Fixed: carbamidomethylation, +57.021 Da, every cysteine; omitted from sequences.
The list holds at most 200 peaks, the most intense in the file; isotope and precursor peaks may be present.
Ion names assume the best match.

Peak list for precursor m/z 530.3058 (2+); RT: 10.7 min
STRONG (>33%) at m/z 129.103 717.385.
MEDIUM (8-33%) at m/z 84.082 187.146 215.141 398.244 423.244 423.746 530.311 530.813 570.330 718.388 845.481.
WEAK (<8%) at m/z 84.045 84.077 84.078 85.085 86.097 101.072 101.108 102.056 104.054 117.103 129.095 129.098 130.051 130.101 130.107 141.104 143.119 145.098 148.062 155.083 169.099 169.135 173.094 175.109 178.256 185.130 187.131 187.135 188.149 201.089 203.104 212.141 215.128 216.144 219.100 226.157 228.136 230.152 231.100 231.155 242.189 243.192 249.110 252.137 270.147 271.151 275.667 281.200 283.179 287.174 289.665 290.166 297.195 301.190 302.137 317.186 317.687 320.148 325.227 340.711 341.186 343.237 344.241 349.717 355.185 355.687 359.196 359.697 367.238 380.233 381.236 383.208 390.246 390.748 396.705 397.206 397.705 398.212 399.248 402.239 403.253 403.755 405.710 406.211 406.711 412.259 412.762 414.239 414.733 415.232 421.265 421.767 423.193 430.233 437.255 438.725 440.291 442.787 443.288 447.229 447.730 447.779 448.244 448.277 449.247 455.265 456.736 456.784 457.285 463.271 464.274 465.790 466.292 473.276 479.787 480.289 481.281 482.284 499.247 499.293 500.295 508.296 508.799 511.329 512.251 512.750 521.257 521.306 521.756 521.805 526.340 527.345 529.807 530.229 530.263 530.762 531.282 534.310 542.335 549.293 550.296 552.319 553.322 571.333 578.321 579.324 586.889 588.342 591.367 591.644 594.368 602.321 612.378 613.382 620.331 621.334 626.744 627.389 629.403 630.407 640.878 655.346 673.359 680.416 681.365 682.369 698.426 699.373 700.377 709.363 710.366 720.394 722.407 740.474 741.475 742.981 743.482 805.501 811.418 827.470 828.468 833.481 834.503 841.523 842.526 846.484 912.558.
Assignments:
148.062	y1+
219.100	y2+
320.148	y3+
448.244	y4+
549.293	y5+
620.331	y6+
717.385	y7+
359.196	y7++
845.481	y8+
423.244	y8++
479.787	y9++
215.141	b2+
343.237	b3+
440.291	b4+
511.329	b5+
612.378	b6+
740.474	b7+
841.523	b8+
421.265	b8++
912.558	b9+
456.784	b9++
130.051	y1-H2O+
201.089	y2-H2O+
302.137	y3-H2O+
430.233	y4-H2O+
602.321	y6-H2O+
699.373	y7-H2O+
827.470	y8-H2O+
414.239	y8-H2O++
414.733	y8-NH3++
325.227	b3-H2O+
594.368	b6-H2O+
412.259	b8-H2O++
447.779	b9-H2O++
187.146	a2+
521.306	p-H2O++
530.311	p++
141.104	internal PA-CO
145.098	internal AT-CO
155.083	internal AT-H2O
169.099	internal PA
173.094	internal AT
212.141	internal TK-H2O
226.157	internal KP
230.152	internal TK
242.189	internal LK
252.137	internal PAT-H2O
270.147	internal PAT
283.179	internal ATK-H2O
297.195	internal KPA
301.190	internal ATK
398.244	internal KPAT
402.239	internal ATKT
499.293	internal PATKT
570.330	internal PATKTA
84.045	imm E-H2O
84.082	imm K-NH3
86.097	imm L/I
101.108	imm K
102.056	imm E
85.085	imm K-NH3 iso1
188.149	a2+ iso1
216.144	b2+ iso1
231.155	internal TK iso1
243.192	internal LK iso1
271.151	internal PAT iso1
344.241	b3+ iso1
359.697	y7++ iso1
399.248	internal KPAT iso1
412.762	b8-H2O++ iso1
415.232	y8-NH3++ iso1
421.767	b8++ iso1
423.746	y8++ iso1
448.277	b9-H2O++ iso1
449.247	y4+ iso1
457.285	b9++ iso1
480.289	y9++ iso1
500.295	internal PATKT iso1
521.805	p-H2O++ iso1
530.813	p++ iso1
550.296	y5+ iso1
571.333	internal PATKTA iso1
613.382	b6+ iso1
621.334	y6+ iso1
700.377	y7-H2O+ iso1
718.388	y7+ iso1
741.475	b7+ iso1
828.468	y8-H2O+ iso1
842.526	b8+ iso1
846.484	y8+ iso1
Ranked matches:
* TLKPATKTAE: 0.99
Mods: none; Calculated monoisotopic mass: 1058.5972 Da; Error: -0.1 ppm; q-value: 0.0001; Source protein: Protein SON (SON, P18583); Location: 204-213; Taxon: Homo sapiens

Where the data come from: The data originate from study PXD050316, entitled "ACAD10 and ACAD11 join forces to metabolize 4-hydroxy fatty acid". Sample origin: Homo sapiens. Protein cleavage by Glu-C. Measured on Orbitrap Fusion Lumos (HCD).